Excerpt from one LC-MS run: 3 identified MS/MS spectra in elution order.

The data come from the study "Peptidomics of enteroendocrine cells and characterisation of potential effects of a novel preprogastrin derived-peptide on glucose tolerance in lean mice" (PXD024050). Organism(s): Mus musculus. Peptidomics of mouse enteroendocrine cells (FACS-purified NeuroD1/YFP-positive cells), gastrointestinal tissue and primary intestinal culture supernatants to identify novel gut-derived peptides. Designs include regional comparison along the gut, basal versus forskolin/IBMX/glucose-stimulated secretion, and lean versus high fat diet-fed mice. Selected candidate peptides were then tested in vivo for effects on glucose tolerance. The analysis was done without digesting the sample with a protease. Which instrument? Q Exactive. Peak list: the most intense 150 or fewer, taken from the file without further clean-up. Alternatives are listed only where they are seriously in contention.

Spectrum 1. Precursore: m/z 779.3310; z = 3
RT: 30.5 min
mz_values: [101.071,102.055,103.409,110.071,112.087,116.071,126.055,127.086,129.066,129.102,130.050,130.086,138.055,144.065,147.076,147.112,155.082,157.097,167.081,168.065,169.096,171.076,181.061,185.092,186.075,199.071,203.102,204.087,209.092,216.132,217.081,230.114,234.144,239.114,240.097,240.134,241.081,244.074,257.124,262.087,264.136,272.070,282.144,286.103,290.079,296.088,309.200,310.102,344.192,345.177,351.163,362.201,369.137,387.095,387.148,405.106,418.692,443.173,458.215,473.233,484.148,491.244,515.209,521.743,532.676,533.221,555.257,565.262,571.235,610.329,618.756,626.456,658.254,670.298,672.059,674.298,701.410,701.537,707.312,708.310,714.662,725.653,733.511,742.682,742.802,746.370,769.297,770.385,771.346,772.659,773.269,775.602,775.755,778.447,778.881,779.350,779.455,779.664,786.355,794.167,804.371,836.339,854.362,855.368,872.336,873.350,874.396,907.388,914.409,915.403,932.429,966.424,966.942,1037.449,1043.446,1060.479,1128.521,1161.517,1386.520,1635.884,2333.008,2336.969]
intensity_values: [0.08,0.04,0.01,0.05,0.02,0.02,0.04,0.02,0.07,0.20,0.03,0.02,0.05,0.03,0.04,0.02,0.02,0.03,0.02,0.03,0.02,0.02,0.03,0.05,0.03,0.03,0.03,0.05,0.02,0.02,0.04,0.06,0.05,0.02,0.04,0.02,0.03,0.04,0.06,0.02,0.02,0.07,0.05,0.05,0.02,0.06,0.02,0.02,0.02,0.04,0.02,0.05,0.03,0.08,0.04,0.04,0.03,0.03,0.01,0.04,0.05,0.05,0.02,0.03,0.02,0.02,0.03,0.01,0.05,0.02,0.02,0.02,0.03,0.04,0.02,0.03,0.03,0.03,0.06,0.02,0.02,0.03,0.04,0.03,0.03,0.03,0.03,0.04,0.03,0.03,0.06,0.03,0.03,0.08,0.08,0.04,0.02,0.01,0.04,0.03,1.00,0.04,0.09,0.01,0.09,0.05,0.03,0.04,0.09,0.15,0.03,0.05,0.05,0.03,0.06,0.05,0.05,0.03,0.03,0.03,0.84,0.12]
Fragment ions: 147.112 y1, 234.144 y2, 362.201 y3, 491.244 y4, 707.312 y6, 804.371 y7, 932.429 y8, 1060.479 y9, 290.079 b2, 405.106 b3, 773.269 b7, 872.336 b8, 129.102 y1-H2O, 130.086 y1-NH3, 216.132 y2-H2O, 344.192 y3-H2O, 345.177 y3-NH3, 473.233 y4-H2O, 786.355 y7-H2O, 914.409 y8-H2O, 915.403 y8-NH3, 1043.446 y9-NH3, 521.743 y9-H2O(2+), 272.070 b2-H2O, 387.095 b3-H2O, 484.148 b4-H2O, 102.055 a1, 262.087 a2, 282.144 internal PPS, 369.137 internal EEQ-H2O, 387.148 internal EEQ, 443.173 internal PSEE, 571.235 internal PSEEQ, 101.071 imm(Q), 708.310 y6+i
Candidate: EC[Carbamidomethyl]DPPSSVSDTTQQPSEEQSK
Confidence: confident
Mods: carbamidomethylation on C2 | Elemental formula: C92H146N26O43S | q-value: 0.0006 | Order not fixed by the main ion series: E1-C2, P4-S7, S9-T12, S16-E17

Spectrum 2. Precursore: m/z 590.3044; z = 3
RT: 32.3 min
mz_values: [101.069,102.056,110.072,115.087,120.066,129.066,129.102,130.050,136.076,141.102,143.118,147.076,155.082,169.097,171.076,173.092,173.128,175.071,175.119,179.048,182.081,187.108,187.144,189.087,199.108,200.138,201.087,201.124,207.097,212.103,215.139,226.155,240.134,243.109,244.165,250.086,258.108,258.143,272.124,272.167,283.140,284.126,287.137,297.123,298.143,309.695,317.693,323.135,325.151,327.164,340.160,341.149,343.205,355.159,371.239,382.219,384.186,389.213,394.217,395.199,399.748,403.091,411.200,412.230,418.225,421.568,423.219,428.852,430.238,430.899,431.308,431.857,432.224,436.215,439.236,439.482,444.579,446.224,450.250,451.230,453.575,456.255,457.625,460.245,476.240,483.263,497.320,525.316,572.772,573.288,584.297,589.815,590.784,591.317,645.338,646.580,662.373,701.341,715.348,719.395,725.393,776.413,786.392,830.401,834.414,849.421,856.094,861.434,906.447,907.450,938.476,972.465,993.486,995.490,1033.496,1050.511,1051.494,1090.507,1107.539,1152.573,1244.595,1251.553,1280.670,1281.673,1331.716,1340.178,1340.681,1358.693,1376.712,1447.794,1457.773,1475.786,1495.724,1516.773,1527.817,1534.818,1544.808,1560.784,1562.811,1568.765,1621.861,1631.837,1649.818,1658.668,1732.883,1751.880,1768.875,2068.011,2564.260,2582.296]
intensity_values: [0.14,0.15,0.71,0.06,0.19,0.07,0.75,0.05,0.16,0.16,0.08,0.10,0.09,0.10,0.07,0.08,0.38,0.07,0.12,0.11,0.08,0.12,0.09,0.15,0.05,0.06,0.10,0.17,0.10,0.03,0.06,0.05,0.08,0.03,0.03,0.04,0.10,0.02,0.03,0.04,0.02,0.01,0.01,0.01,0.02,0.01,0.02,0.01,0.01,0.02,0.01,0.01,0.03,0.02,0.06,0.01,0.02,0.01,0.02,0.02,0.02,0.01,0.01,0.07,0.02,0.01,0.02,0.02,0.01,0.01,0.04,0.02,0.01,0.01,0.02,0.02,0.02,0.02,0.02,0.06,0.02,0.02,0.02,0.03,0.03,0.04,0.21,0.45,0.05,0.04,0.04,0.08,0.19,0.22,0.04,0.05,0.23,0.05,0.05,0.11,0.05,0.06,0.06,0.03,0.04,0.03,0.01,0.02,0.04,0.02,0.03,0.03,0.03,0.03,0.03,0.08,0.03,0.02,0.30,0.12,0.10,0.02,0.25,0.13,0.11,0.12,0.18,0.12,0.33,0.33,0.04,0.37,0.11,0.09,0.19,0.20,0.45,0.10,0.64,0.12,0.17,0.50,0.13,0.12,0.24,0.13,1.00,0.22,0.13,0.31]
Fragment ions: 120.066 y1, 207.097 y2, 906.447 y10, 993.486 y11, 1050.511 y12, 1107.539 y13, 1244.595 y14, 412.230 b4, 525.316 b5, 662.373 b6, 719.395 b7, 776.413 b8, 432.224 b9(2+), 645.338 b14(2+), 1376.712 b15, 1475.786 b16, 1562.811 b17, 1649.818 b18, 102.056 y1-H2O, 189.087 y2-H2O, 1033.496 y12-NH3, 1090.507 y13-NH3, 394.217 b4-H2O, 395.199 b4-NH3, 423.219 b9-H2O(2+), 1358.693 b15-H2O, 1457.773 b16-H2O, 1544.808 b17-H2O, 1631.837 b18-H2O, 497.320 a5, 1447.794 a16, 1534.818 a17, 584.297 prec-H2O(3+), 110.072 imm(H), 907.450 y10+i
Candidate: RAPSIHGGSGGRGVSVSST
Confidence: confident
Mods: none | Elemental formula: C71H121N27O26 | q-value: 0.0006 | Order not fixed by the main ion series: R1-S4, G10-V14

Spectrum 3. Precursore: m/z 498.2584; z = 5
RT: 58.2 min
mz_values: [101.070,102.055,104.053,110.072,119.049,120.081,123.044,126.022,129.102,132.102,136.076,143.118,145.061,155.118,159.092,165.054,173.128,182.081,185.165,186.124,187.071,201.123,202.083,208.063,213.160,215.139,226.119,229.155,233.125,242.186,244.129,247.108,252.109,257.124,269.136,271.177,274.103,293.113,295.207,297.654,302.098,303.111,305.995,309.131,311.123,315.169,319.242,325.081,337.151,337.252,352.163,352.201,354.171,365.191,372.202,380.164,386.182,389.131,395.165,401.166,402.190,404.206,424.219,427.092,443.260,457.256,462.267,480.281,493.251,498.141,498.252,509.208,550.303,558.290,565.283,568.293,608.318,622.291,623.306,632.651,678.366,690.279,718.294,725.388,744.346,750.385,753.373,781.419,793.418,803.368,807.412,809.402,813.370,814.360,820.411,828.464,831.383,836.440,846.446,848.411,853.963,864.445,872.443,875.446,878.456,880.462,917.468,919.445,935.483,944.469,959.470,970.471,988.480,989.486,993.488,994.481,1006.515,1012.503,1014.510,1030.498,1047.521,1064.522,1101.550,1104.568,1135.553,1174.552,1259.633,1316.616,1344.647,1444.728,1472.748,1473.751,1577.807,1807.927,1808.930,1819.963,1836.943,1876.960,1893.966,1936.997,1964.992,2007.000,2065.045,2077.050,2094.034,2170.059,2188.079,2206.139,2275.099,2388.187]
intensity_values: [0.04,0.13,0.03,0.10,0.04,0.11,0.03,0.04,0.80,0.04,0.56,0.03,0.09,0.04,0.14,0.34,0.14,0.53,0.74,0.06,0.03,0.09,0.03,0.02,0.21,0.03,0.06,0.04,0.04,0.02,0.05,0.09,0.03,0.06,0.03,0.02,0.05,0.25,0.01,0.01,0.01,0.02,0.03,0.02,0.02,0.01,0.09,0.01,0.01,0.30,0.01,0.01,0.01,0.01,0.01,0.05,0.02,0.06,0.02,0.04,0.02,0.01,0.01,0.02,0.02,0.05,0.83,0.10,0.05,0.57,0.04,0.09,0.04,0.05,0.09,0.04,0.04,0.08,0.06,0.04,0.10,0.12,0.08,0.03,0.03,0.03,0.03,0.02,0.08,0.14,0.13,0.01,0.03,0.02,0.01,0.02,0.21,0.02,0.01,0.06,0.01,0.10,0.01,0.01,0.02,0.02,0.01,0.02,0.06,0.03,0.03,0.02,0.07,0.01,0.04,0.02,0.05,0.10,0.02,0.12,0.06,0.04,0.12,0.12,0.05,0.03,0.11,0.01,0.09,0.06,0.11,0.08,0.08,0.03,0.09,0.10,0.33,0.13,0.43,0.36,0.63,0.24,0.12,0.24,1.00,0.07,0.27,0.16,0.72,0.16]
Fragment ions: 182.081 y1, 311.123 y2, 690.279 y7, 803.368 y8, 402.190 y8(2+), 988.480 y10, 1174.552 y11, 623.306 y12(2+), 1316.616 y13, 1444.728 y14, 836.440 y16(2+), 2188.079 y21, 2275.099 y22, 2388.187 y23, 213.160 b2, 365.191 b7(2+), 750.385 b14(2+), 293.113 y2-H2O, 970.471 y10-H2O, 935.483 y18-NH3(2+), 2170.059 y21-H2O, 185.165 a2, 252.109 internal GGH, 271.177 internal KAA, 274.103 internal SGE, 302.098 internal GED, 309.131 internal GGHG, 372.202 internal WGK, 386.182 internal AAWG, 389.131 internal SGED, 395.165 internal HGAE, 443.260 internal KSNI, 457.256 internal KAAW, 102.055 imm(E), 110.072 imm(H), 136.076 imm(Y), 159.092 imm(W), 989.486 y10+i
Candidate: VLSGEDKSNIKAAWGKIGGHGAEY
Confidence: probable
Mods: none | Elemental formula: C110H171N31O35 | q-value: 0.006 | Order not fixed by the main ion series: G4-K7, N9-I10, G15-K16, G18-A22